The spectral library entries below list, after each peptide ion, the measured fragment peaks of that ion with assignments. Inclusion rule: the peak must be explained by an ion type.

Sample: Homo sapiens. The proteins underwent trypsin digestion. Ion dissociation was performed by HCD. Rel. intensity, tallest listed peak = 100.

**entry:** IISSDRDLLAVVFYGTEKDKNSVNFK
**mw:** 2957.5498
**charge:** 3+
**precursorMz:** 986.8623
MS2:
[120.081, 100] immonium F
[129.103, 75] y1-H2O
[130.087, 16] y1-NH3
[136.076, 81] immonium Y
[147.113, 31] y1
[199.181, 38] a2
[227.175, 13] b2
[244.130, 6] internal-KD
[283.143, 17] internal-FY-CO
[294.180, 35] y2
[311.140, 6] internal-FY
[391.199, 16] y3-NH3
[408.225, 36] y3
[486.262, 17] internal-KDKN
[507.287, 14] y4
[542.803, 37] b10^2
[592.340, 16] b11^2
[683.850, 14] y12^2
[690.354, 6] y6-H2O
[708.363, 18] y6
[765.382, 6] y13^2
[787.393, 20] b7
[836.458, 18] y7
[888.439, 5] y15^2
[900.474, 24] b8
[934.465, 6] y8-NH3
[951.489, 16] y8
[1013.557, 19] b9
[1079.583, 18] y9
[1084.604, 94] b10
[1086.589, 6] y19^2
[1183.670, 64] b11
[1254.742, 17] a12
[1276.167, 7] b23^2
[1282.745, 36] b12
[1429.797, 7] b13
[1430.807, 8] b13 iso1
[1529.736, 5] y13
$$$$
How sure: firm, 99%

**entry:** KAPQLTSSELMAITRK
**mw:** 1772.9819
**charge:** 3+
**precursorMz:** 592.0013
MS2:
[129.102, 55] y1-H2O
[147.112, 6] y1
[183.112, 4] b2-NH3
[198.123, 4] internal-PQ-CO
[199.070, 4] internal-SE-H2O
[200.139, 8] b2
[215.138, 5] internal-LT
[217.081, 6] internal-SE
[226.118, 26] internal-PQ
[294.695, 6] y5^2
[303.213, 4] y2
[316.167, 4] internal-LMA
[339.201, 17] internal-PQL
[360.214, 12] y6^2
[404.260, 25] y3
[410.238, 4] internal-APQL
[416.756, 5] y7^2
[425.249, 5] b4
[440.249, 7] internal-PQLT
[442.276, 4] internal-AITR
[517.344, 40] y4
[525.622, 11] y14^3
[538.331, 7] b5
[571.353, 5] y5-NH3
[588.380, 100] y5
[614.313, 4] internal-PQLTSS
[618.829, 5] y11^2
[675.372, 6] y12^2
[719.421, 78] y6
[726.412, 6] b7
[730.890, 4] y13-NH3^2
[787.929, 11] y14^2
[795.434, 6] b8-H2O
[813.446, 10] b8
[832.504, 23] y7
[914.494, 6] a9
[924.478, 9] b9-H2O
[942.485, 44] b9
[961.547, 8] y8
[1027.571, 5] a10
[1048.582, 7] y9
[1055.570, 21] b10
[1135.607, 9] y10
[1236.656, 11] y11
[1349.741, 11] y12
$$$$
How sure: firm, 99%

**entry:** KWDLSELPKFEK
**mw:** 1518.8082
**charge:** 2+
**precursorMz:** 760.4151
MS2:
[101.108, 6] a1
[120.082, 38] immonium F
[129.103, 100] y1-H2O
[130.087, 10] y1-NH3
[147.114, 18] y1
[159.092, 27] immonium W
[226.156, 22] internal-PK
[258.145, 13] y2-H2O
[276.157, 17] y2
[298.156, 26] b2-NH3
[302.115, 6] internal-WD
[315.180, 12] b2
[423.226, 28] y3
[430.210, 20] b3
[515.300, 9] a4
[543.294, 13] b4
[648.376, 71] y5
[687.366, 11] b11^2
[687.858, 11] y11-NH3^2
[696.367, 18] y11^2
[751.406, 20] precursor-H2O^2
[751.903, 29] precursor-NH3^2
[854.435, 6] b7-H2O
[872.454, 35] b7
[977.535, 33] y8
[1090.620, 23] y9
[1205.646, 50] y10
[1244.664, 8] b10
[1373.712, 7] b11
[1391.738, 31] y11
$$$$
How sure: firm, 99%